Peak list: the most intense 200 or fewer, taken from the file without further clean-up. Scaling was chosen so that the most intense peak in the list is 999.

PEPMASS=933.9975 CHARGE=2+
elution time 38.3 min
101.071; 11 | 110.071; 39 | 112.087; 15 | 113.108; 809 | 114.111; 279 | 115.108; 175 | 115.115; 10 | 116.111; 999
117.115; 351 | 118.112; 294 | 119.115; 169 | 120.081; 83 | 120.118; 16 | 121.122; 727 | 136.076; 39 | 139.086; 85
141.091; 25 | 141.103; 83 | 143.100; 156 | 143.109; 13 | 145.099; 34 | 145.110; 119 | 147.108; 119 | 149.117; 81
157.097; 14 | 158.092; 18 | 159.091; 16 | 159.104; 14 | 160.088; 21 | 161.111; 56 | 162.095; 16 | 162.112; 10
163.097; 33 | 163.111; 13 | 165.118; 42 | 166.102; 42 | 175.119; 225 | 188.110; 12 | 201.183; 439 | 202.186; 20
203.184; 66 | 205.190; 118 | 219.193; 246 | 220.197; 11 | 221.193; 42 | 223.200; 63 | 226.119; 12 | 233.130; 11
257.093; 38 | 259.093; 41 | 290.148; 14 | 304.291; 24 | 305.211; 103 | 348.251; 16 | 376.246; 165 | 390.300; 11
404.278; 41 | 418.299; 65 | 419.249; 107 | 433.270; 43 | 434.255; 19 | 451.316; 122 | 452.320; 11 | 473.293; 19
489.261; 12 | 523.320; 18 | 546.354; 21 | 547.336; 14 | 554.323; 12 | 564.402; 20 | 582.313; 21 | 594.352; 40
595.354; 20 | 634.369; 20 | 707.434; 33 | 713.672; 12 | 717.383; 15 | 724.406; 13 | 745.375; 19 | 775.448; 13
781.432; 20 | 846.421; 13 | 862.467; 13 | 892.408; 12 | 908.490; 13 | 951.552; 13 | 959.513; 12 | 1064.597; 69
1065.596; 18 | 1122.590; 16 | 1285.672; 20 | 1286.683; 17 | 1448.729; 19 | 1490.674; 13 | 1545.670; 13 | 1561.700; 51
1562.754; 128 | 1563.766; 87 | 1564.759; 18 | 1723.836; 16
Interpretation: (itraq8)-NYYTLVTSAFLDR
Assignment confidence: 0.90
Molecular formula: C79[13C]7H131N20[15N]O25 | Monoisotopic mass: 1865.9830 Da | Explained intensity: 57% | Protein: Protocadherin gamma-C3 (A0A3Q1EQJ9) | Protein's organism: Acanthochromis polyacanthus | Observed mass: 1865.980 Da | Stretches of unproven order: V6-L11
Peak annotations:
116.11 → reporter
113.11 → reporter
121.12 → reporter
117.12 → reporter
118.11 → reporter
114.11 → reporter
175.12 → y1
115.11 → reporter
119.12 → reporter
419.25 → b1
305.21 → tag ion
136.08 → imm Y
582.31 → b2
1285.67 → y11
745.38 → b3
1448.73 → y12
158.09 → y1-NH3
1286.68 → y11+i
1122.59 → y10
120.12 → reporter
717.38 → a3
112.09 → imm R-NH3
290.15 → y2
908.49 → y8
846.42 → b4
554.32 → a2
959.51 → b5
115.12 → reporter

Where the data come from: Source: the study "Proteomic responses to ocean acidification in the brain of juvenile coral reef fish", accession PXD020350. The sample was prepared from Acanthochromis polyacanthus. The peptides result from digestion with trypsin. The peptides were measured on Q Exactive HF.